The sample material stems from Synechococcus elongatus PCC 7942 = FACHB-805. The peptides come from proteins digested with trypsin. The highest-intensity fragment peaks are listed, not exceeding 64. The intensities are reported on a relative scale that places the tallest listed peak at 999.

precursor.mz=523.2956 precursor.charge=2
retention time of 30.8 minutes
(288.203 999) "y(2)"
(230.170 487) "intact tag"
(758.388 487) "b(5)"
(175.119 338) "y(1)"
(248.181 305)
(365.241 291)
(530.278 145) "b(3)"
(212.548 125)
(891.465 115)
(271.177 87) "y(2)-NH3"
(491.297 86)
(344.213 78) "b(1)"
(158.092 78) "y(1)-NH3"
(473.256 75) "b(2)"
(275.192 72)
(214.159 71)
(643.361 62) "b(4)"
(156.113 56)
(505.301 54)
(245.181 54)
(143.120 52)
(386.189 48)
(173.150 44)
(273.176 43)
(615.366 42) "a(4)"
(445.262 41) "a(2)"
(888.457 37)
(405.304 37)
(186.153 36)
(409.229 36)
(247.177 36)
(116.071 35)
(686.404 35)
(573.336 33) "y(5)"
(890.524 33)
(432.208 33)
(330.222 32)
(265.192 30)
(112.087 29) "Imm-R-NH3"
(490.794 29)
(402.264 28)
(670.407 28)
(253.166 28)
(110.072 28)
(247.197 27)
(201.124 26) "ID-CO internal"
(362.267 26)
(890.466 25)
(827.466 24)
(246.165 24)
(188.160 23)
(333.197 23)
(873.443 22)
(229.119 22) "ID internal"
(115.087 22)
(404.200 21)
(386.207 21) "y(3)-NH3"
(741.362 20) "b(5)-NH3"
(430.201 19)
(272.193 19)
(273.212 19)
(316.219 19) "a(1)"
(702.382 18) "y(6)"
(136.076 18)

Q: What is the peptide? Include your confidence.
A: (tmt)-NEGIDLR [99%]